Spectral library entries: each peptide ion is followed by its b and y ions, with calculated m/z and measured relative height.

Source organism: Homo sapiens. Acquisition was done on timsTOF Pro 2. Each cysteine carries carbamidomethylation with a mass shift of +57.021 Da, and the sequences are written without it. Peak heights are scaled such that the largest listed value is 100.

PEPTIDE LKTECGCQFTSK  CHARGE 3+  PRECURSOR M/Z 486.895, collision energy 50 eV
(234.145,86) (y2+) / (242.186,53) (b2+) / (335.193,76) (y3+) / (343.234,25) (b3+) /
(472.277,54) (b4+) / (482.261,100) (y4+) / (610.320,68) (y5+) / (689.329,29) (b6+) /
(770.350,69) (y6+) / (827.372,83) (y7+) / (849.359,37) (b7+) / (987.402,43) (y8+)

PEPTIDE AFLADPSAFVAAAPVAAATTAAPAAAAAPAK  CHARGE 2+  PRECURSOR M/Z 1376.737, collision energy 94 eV
(218.150,45) (y2+) / (219.113,100) (b2+) / (315.203,93) (y3+) / (332.197,67) (b3+) /
(386.240,38) (y4+) / (403.234,28) (b4+) / (457.277,30) (y5+) / (518.261,40) (b5+) /
(528.314,39) (y6+) / (599.351,52) (y7+) / (615.314,19) (b6+) / (702.346,32) (b7+) /
(767.441,87) (y9+) / (773.383,58) (b8+) / (838.478,26) (y10+) / (909.515,25) (y11+) /
(920.451,59) (b9+) / (1010.563,19) (y12+) / (1019.520,23) (b10+) / (1090.557,42) (b11+) /
(1111.611,40) (y13+) / (1161.594,59) (b12+) / (1182.648,12) (y14+) / (1232.631,33) (b13+) /
(1253.685,16) (y15+) / (1324.722,63) (y16+) / (1423.790,27) (y17+) / (1428.752,33) (b15+) /
(1520.843,46) (y18+) / (1570.826,23) (b17+) / (1591.880,31) (y19+) / (1641.864,7) (b18+) /
(1662.917,33) (y20+) / (1733.954,40) (y21+) / (1742.911,6) (b19+) / (1833.023,34) (y22+) /
(1843.959,15) (b20+) / (1914.996,13) (b21+) / (1980.091,12) (y23+) / (1986.033,25) (b22+)

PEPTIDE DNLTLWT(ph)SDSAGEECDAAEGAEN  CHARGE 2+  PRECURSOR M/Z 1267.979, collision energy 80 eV
(230.077,85) (b2+) / (262.103,100) (y2+) / (333.140,52) (y3+) / (343.161,81) (b3+) /
(390.162,86) (y4+) / (444.209,65) (b4+) / (519.205,53) (y5+) / (557.293,44) (b5+) /
(590.242,48) (y6+) / (661.279,40) (y7+) / (743.372,52) (b6+) / (776.306,35) (y8+) /
(936.336,36) (y9+) / (1065.379,16) (y10+) / (1251.443,7) (y12+) / (1284.514,23) (b11+) /
(1341.536,25) (b12+) / (1599.621,15) (b14+) / (1759.652,13) (b15+) / (1792.585,19) (y17+) /
(1874.679,49) (b16+) / (1978.664,31) (y18+)

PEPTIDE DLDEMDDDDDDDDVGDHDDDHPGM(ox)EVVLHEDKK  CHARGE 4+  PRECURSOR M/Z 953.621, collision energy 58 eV
(229.118,23) (b2+) / (275.208,48) (y2+) / (344.145,100) (b3+) / (390.235,64) (y3+) /
(473.188,95) (b4+) / (519.277,73) (y4+) / (604.228,41) (b5+) / (650.832,56) (y11++) /
(656.336,57) (y5+) / (699.358,54) (y12++) / (719.255,43) (b6+) / (767.888,63) (y13++) /
(769.420,56) (y6+) / (825.401,36) (y14++) / (834.282,38) (b7+) / (868.489,29) (y7+) /
(882.915,40) (y15++) / (949.309,47) (b8+) / (967.557,31) (y8+) / (1008.958,46) (y17++) /
(1066.471,41) (y18++) / (1094.982,54) (y19++) / (1096.600,15) (y9+) / (1144.516,46) (y20++) /
(1207.883,43) (b21++) / (1243.635,18) (y10+) / (1300.657,22) (y11+) / (1397.709,52) (y12+) /
(1409.417,19) (b12+) / (1604.624,29) (y28++)

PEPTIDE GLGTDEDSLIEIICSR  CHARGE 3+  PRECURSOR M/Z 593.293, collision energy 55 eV
(171.113,50) (b2+) / (175.119,54) (y1+) / (262.151,32) (y2+) / (329.182,58) (b4+) /
(422.182,86) (y3+) / (535.266,100) (y4+) / (573.251,17) (b6+) / (648.350,80) (y5+) /
(688.278,16) (b7+) / (775.310,24) (b8+) / (777.392,84) (y6+) / (888.395,35) (b9+) /
(890.476,66) (y7+) / (1003.560,29) (y8+) / (1090.593,25) (y9+) / (1205.620,31) (y10+) /
(1334.662,26) (y11+)

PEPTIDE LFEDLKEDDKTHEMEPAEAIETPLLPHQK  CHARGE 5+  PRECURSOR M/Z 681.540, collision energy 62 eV
(261.160,45) (b2+) / (275.171,24) (y2+) / (390.202,14) (b3+) / (412.230,65) (y3+) /
(416.756,31) (y7++) / (467.279,40) (y8++) / (505.229,53) (b4+) / (509.283,100) (y4+) /
(617.304,43) (b10++) / (618.313,18) (b5+) / (622.367,25) (y5+) / (735.451,21) (y6+) /
(736.357,18) (b12++) / (800.878,23) (b13++) / (832.504,25) (y7+) / (866.398,23) (b14++) /
(875.451,19) (b7+) / (930.920,39) (b15++) / (933.552,27) (y8+) / (979.446,10) (b16++) /
(990.478,18) (b8+) / (1014.965,26) (b17++) / (1062.594,23) (y9+) / (1105.505,13) (b9+) /
(1115.004,16) (b19++) / (1171.547,10) (b20++) / (1175.678,19) (y10+) / (1233.600,17) (b10+) /
(1246.715,10) (y11+) / (1471.706,14) (b12+)

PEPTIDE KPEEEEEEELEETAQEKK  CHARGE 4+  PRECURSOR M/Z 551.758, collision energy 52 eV
(226.155,54) (b2+) / (275.208,49) (y2+) / (355.198,68) (b3+) / (484.240,62) (b4+) /
(532.309,68) (y4+) / (603.346,100) (y5+) / (613.283,98) (b5+) / (704.394,65) (y6+) /
(742.325,40) (b6+) / (833.436,81) (y7+) / (871.368,36) (b7+) / (962.479,53) (y8+) /
(1000.411,50) (b8+) / (1075.563,10) (y9+) / (1204.606,25) (y10+)

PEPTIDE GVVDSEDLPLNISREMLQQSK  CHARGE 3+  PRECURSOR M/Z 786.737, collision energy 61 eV
(234.145,31) (y2+) / (362.203,35) (y3+) / (371.193,23) (b4+) / (490.262,17) (y4+) /
(587.267,14) (b6+) / (603.346,18) (y5+) / (610.327,39) (y10++) / (667.348,47) (y11++) /
(702.294,21) (b7+) / (723.890,20) (y12++) / (734.387,19) (y6+) / (748.391,18) (b14++) /
(772.417,100) (y13++) / (815.378,28) (b8+) / (828.959,28) (y14++) / (863.429,28) (y7+) /
(878.433,36) (b16++) / (886.472,35) (y15++) / (912.431,32) (b9+) / (950.993,37) (y16++) /
(994.510,24) (y17++) / (1019.530,13) (y8+) / (1052.023,50) (y18++) / (1101.557,33) (y19++) /
(1106.549,21) (b20++) / (1106.562,22) (y9+) / (1219.646,24) (y10+) / (1446.773,25) (y12+) /
(1543.826,29) (y13+) / (1771.937,4) (y15+)

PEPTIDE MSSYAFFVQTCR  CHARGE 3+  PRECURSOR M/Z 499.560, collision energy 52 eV
(436.197,100) (y3+) / (469.175,23) (b4+) / (564.256,38) (y4+) / (663.324,54) (y5+) /
(810.393,62) (y6+) / (834.349,47) (b7+) / (1028.498,64) (y8+)